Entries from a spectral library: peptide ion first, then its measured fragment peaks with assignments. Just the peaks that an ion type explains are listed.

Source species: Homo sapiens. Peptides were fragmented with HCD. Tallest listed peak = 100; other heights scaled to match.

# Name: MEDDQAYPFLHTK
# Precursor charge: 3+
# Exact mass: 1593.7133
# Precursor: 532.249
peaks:
	110.073 → 7.1 (imm(H))
	120.082 → 7.6 (imm(F))
	129.103 → 8.5 (y1-H2O)
	136.077 → 100.0 (imm(Y))
	147.114 → 5.9 (y1)
	217.135 → 4.6 (int PF-CO)
	233.097 → 7.8 (a2)
	244.094 → 5.4 (int DQ)
	245.131 → 4.9 (int PF)
	248.163 → 4.5 (y2)
	251.151 → 5.8 (int LH)
	261.092 → 9.0 (b2)
	315.132 → 4.6 (int DQA)
	359.122 → 8.7 (int DDQ)
	367.211 → 7.0 (y3-H2O)
	371.719 → 19.6 (y6++)
	385.221 → 13.6 (y3)
	430.160 → 7.4 (int DDQA)
	495.274 → 8.3 (int PFLH)
	498.305 → 9.2 (y4)
	596.321 → 5.4 (int PFLHT)
	619.207 → 11.2 (b5)
	645.377 → 12.1 (y5)
	690.244 → 17.5 (b6)
	724.421 → 11.4 (y6-H2O)
	742.430 → 69.9 (y6)
	905.495 → 6.9 (y7)
END
ID confidence: 99%

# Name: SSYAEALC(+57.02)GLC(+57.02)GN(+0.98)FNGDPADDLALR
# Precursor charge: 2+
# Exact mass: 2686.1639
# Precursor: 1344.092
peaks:
	136.076 → 8.6 (imm(Y))
	175.119 → 11.3 (y1)
	201.087 → 9.0 (int AE)
	320.124 → 15.6 (b3-H2O)
	331.143 → 10.6 (int LC(+57.02)G)
	338.136 → 8.9 (b3)
	364.150 → 8.2 (int YAE)
	409.172 → 10.3 (b4)
	435.188 → 9.4 (int YAEA)
	472.324 → 21.3 (y4)
	520.201 → 7.5 (b5-H2O)
	587.352 → 21.7 (y5)
	591.242 → 12.5 (b6-H2O)
	609.251 → 14.3 (b6)
	702.377 → 9.8 (y6)
	870.466 → 100.0 (y8)
	1042.515 → 16.5 (y10)
	1156.550 → 9.7 (y11)
	1303.626 → 8.1 (y12)
	1304.632 → 9.9 (y12 isotope)
	1475.683 → 13.6 (y14)
	1618.697 → 7.5 (y15-NH3)
	1635.718 → 25.1 (y15)
	1748.805 → 9.3 (y16)
	1788.778 → 8.8 (y17-NH3)
	1805.824 → 37.9 (y17)
	1948.835 → 7.7 (y18-NH3)
	1965.857 → 30.1 (y18)
END
ID confidence: 85%
Alternative assignments: SSYAEALC(+57.02)GLC(+57.02)GNFN(+0.98)GDPADDLALR (10%)

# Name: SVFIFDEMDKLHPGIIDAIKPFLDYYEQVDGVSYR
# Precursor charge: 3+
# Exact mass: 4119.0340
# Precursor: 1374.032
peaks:
	120.082 → 27.9 (imm(F))
	159.115 → 16.8 (a2)
	187.110 → 22.3 (b2)
	233.167 → 13.8 (int FI-CO)
	261.162 → 10.1 (int FI)
	334.180 → 70.4 (b3)
	425.218 → 13.8 (y3)
	447.265 → 22.2 (b4)
	496.282 → 8.9 (int PGIID)
	567.321 → 10.2 (int PGIIDA)
	581.311 → 100.0 (y5)
	696.339 → 13.4 (y6)
	923.469 → 15.1 (y8)
	925.944 → 10.8 (y15++)
	979.502 → 17.8 (b17++)
	989.993 → 22.2 (y16++)
	1015.021 → 16.0 (b18++)
	1052.505 → 11.9 (y9)
	1071.564 → 20.4 (b19++)
	1082.054 → 15.7 (y18++)
	1135.612 → 45.6 (b20++)
	1215.577 → 14.3 (y10)
	1325.662 → 16.7 (b11)
	1329.691 → 40.5 (y23++)
	1371.740 → 12.1 (b24++)
	1378.643 → 34.4 (y11)
	1398.224 → 12.8 (y24++)
	1434.733 → 10.8 (a12)
	1462.721 → 47.7 (b12)
	1493.674 → 17.7 (y12)
	1518.814 → 11.6 (y26++)
	1850.883 → 88.1 (y15)
	1958.002 → 9.1 (b17)
	1978.989 → 12.3 (y16)
END
ID confidence: 99%